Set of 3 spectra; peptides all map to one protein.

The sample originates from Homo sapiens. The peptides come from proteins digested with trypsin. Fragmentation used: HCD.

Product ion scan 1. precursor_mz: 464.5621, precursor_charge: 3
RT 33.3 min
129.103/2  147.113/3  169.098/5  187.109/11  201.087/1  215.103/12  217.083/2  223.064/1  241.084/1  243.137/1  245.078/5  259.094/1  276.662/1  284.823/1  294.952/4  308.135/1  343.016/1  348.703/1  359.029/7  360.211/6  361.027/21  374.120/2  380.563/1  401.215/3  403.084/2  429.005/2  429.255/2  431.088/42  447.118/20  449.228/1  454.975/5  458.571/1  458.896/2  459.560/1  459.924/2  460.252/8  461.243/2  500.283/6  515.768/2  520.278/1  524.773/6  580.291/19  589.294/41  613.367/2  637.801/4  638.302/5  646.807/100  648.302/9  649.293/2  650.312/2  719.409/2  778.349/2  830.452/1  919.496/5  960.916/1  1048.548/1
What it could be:
1. VDEEAEAKMLEK (99%)
Labelled peaks: 646.807 (y11²⁺); 589.294 (y10²⁺); 580.291 (y10-H2O²⁺); 215.103 (b2); 187.109 (a2); 460.252 (y8²⁺); 524.773 (y9²⁺); 360.211 (y6²⁺); 919.496 (y8); 638.302 (y11-H2O²⁺+i); 245.078 (internal-DE); 637.801 (y11-H2O²⁺); 147.113 (y1); 129.103 (y1-H2O); 217.083 (internal-DE-CO); 719.409 (y6); 374.120 (internal-DEE); 515.768 (y9-H2O²⁺); 520.278 (y4); 1048.548 (y9); 830.452 (y7-H2O); 201.087 (internal-EA); 259.094 (internal-EE); 241.084 (internal-EE-H2O)

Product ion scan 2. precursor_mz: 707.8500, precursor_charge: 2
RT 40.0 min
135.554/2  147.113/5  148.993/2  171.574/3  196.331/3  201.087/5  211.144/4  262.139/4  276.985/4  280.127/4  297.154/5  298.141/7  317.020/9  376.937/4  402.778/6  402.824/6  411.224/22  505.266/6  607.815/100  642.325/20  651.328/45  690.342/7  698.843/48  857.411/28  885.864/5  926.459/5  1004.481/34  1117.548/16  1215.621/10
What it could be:
1. [Acetyl]-ASPLFSQHTAADK (99%)
Labelled peaks: 607.815 (y11²⁺); 698.843 (prec-H2O²⁺); 651.328 (y12²⁺); 1004.481 (y9); 857.411 (y8); 411.224 (b4); 642.325 (y6); 1117.548 (y10); 298.141 (b3); 505.266 (y5); 147.113 (y1); 201.087 (b2); 280.127 (b3-H2O); 211.144 (internal-PL); 262.139 (y2)

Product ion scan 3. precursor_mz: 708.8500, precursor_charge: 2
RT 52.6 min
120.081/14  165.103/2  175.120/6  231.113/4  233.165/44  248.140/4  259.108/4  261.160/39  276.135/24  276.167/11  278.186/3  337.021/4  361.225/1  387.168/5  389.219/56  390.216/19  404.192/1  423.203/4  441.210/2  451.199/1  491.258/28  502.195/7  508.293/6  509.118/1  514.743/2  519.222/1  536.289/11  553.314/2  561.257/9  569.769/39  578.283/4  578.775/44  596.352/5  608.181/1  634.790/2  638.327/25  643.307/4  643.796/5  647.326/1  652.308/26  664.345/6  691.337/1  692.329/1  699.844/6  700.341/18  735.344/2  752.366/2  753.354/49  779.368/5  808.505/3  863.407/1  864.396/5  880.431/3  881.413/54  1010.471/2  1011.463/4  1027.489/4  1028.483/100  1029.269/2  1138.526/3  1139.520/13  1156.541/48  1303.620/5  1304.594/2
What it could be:
1. IFQFQN[Deamidated]FTNTR (99%)
Labelled peaks: 1028.483 (y8); 389.219 (b3); 881.413 (y7); 753.354 (y6); 1156.541 (y9); 578.775 (y9²⁺); 233.165 (a2); 569.769 (y9-H2O²⁺); 261.160 (b2); 491.258 (y4); 652.308 (y10²⁺); 638.327 (y5); 276.135 (internal-FQ); 700.341 (prec-NH3²⁺); 120.081 (imm(F)); 1139.520 (y9-NH3); 536.289 (b4); 276.167 (y2); 664.345 (b5); 699.844 (prec-H2O²⁺); 175.120 (y1); 508.293 (a4); 643.796 (y10-NH3²⁺); 1303.620 (y10); 779.368 (b6); 1011.463 (y8-NH3); 1027.489 (b8); 423.203 (internal-FQF); 248.140 (internal-FQ-CO); 643.307 (y10-H2O²⁺); 1138.526 (y9-H2O); 514.743 (y8²⁺); 441.210 (y7²⁺); 735.344 (y6-H2O); 1010.471 (b8-NH3); 863.407 (y7-H2O); 404.192 (internal-QFQ); 647.326 (b5-NH3); 519.222 (internal-QFQN[Deamidated]); 361.225 (a3)

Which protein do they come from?
Pre-rRNA-processing protein TSR1 homolog (TSR1, Q2NL82).

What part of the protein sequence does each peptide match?
VDEEAEAKMLEK (463-474), IFQFQNFTNTR (527-537), ASPLFSQHTAADK (625-637).

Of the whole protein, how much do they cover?
The coverage comes to 36 of 804 residues, or 4%.